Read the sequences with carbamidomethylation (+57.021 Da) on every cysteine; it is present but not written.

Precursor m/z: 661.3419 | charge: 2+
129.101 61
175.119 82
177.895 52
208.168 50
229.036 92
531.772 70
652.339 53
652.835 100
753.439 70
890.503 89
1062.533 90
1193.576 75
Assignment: KMGDHLTNLHR 0.99
Modified residues: none
Calculated mass: 1320.6721 Da
Precursor error: -2.1 ppm
Bond coverage: 5 of 10
Protein: Ferritin light chain (FTL, P02792)
Residues: 144-154
Organism: Homo sapiens
Residues the ladder does not order: G3-D4, L6-H10
Peak assignments:
175.12,y1
753.44,y6
890.50,y7
1062.53,y9
531.77,y9(2+)
1193.58,y10
652.34,p-H2O(2+)
652.84,p-NH3(2+)

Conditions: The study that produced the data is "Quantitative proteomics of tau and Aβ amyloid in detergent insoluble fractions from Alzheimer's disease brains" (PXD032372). This sample is of Homo sapiens origin. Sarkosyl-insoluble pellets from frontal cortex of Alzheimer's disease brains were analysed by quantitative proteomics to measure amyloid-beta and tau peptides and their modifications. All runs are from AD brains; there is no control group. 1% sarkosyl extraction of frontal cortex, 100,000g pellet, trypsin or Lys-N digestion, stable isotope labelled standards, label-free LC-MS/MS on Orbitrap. The sample: material: frontal cortex; clinical group: Alzheimer's disease. The protein sample was treated with trypsin for digestion. Instrument and fragmentation method: Orbitrap Eclipse, HCD.